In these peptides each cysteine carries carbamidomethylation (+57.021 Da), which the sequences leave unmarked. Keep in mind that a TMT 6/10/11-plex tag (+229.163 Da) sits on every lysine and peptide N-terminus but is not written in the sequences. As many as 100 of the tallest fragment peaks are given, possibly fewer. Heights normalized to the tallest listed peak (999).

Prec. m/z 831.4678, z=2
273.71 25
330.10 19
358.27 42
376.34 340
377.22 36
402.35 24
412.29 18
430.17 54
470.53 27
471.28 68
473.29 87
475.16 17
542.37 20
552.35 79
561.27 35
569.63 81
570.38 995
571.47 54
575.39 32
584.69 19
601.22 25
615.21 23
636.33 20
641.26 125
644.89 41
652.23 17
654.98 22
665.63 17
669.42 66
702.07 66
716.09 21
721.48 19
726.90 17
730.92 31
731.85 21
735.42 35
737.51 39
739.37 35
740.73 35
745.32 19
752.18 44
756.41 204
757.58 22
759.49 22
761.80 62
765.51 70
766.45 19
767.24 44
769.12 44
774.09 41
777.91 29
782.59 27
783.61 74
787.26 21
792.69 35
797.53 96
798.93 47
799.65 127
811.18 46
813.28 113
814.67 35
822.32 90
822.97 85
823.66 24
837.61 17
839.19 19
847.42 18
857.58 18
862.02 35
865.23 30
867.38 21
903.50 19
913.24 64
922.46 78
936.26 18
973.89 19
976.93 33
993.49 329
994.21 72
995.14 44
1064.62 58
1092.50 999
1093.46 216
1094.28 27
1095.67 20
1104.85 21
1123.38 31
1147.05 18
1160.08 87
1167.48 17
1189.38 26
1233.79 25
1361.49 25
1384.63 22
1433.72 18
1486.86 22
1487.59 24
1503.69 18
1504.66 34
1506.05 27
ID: AEQGSYGAVPPK
Match confidence: 99%
Calculated mass: 1660.9190 Da; Error: +1.2 ppm; Share of listed intensity explained: 54%; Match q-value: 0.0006; Observed mass: 1660.921 Da
What each peak is:
376.34 → y1
473.29 → y2
570.38 → y3
669.42 → y4
797.53 → y6
430.17 → b2
922.46 → b7
993.49 → b8
1092.50 → b9
358.27 → y1-18
552.35 → y3-18
412.29 → b2-18
847.42 → b6-18
402.35 → a2
822.32 → precursor-18(2+)
377.22 → y1 M+1
571.47 → y3 M+1
1093.46 → b9 M+1

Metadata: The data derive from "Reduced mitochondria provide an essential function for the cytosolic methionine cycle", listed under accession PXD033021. In terms of species, the sample is from Paratrimastix pyriformis. The sample: material: cells; tmt channels: differential centrifugation subcellular fractions (LOPIT). The proteins were cleaved with trypsin. Instrument = Orbitrap Fusion; fragmentation = CID. The fragment scans are low resolution (about ±0.5 m/z).